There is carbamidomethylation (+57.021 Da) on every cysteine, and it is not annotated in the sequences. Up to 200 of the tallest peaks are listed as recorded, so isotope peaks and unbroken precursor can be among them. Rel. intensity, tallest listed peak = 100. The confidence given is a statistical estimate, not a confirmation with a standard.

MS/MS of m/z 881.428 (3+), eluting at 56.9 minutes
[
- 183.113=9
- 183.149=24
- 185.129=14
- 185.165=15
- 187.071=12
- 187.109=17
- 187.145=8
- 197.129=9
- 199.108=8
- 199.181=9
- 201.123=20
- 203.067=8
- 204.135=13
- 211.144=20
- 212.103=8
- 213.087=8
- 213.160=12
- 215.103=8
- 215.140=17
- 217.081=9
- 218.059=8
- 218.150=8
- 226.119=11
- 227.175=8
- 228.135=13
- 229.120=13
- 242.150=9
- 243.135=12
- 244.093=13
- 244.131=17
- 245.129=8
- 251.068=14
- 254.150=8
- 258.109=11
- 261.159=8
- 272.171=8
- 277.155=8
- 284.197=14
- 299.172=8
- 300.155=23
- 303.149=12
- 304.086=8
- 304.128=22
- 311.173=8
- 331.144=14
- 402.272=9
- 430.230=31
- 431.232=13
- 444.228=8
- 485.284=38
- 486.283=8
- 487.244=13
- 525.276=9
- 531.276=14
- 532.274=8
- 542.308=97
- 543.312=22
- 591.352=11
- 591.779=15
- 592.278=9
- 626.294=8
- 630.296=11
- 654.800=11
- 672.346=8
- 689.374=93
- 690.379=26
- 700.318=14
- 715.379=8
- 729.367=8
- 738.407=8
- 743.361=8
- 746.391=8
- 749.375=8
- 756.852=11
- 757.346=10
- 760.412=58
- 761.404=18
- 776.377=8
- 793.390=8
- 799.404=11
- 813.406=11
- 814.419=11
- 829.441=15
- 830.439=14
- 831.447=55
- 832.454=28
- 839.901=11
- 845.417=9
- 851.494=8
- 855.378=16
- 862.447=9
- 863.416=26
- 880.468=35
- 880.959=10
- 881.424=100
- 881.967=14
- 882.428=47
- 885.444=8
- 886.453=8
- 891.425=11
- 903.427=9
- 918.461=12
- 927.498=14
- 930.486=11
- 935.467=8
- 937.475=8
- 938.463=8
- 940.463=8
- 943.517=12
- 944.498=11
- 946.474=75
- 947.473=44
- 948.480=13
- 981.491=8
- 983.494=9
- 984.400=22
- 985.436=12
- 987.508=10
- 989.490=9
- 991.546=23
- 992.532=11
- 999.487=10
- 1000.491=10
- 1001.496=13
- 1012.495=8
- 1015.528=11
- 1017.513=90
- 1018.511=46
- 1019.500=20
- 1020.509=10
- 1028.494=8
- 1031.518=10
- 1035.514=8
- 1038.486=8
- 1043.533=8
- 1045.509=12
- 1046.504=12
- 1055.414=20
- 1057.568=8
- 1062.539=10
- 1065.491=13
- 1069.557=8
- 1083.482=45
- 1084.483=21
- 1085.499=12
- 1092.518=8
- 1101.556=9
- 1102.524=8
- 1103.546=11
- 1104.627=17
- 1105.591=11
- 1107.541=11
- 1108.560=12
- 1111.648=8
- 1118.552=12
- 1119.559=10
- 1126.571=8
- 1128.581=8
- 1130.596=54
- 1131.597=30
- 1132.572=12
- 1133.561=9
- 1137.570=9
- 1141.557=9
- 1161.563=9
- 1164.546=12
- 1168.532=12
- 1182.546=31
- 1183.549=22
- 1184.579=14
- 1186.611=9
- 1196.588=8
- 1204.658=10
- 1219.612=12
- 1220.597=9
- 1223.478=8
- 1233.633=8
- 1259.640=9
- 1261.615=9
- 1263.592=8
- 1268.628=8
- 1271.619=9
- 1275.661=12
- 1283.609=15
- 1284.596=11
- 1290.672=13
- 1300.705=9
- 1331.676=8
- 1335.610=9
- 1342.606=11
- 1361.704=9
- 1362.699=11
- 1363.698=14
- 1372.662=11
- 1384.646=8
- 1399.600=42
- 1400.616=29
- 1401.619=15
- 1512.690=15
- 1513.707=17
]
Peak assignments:
- y4, 485.284
- y5, 542.308
- y6, 689.374
- y7, 760.412
- y8, 831.447
- y9, 946.474
- y10, 1017.513
- y11, 1130.596
- y13, 1300.705
- b8, 855.378
- b10, 1083.482
- b11, 1182.546
- b13, 1399.600
- b14, 1512.690
- y5-17, 525.276
- y6-17, 672.346
- y8-17, 814.419
- y17-18^2+, 885.444
- b5-18, 444.228
- b11-64, 1118.552
- b11-18, 1164.546
- b13-64, 1335.610
- internal LA, 185.129
- internal AD, 187.071
- internal IL-28, 199.181
- internal VE-28, 201.123
- internal PN, 212.103
- internal CG, 218.059
- internal IL, 227.175
- internal VE, 229.120
- internal GLA, 242.150
- internal ADA, 258.109
- internal GIL, 284.197
- internal LAD, 300.155
- internal PNV, 311.173
- internal CGI, 331.144
- y4 isotope, 486.283
- y5 isotope, 543.312
- y6 isotope, 690.379
- y8 isotope, 832.454
- y9 isotope, 947.473
- y9 2nd isotope, 948.480
- y10 isotope, 1018.511
- b10 isotope, 1084.483
- b11-64 isotope, 1119.559
- y11 isotope, 1131.597
- b11 isotope, 1183.549
Ranking:
1. GYGLAM(ox)M(ox)VEVVCGILADAAFGPNVR (confidence 99%)
PTMs: oxidation on M6 and oxidation on M7
Chemical formula: C115H184N30O35S3
Theoretical neutral mass: 2641.2703 Da
Bonds covered: 13 of 24
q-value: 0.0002
From protein: Malate dehydrogenase (PMEA_00006901, A0AAU9WII0)
Protein positions: 265-289
Order not fixed by the main ion series: G1-V8, E9-V10, P22-R25

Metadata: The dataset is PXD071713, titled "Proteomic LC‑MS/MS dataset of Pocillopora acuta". Sample species: Pocillopora acuta. The sample: material: whole larvae (pool of 10); time: stage 4 settler. Proteins were proteolysed with trypsin. MS2 spectra: HCD, acquired on Q Exactive HF.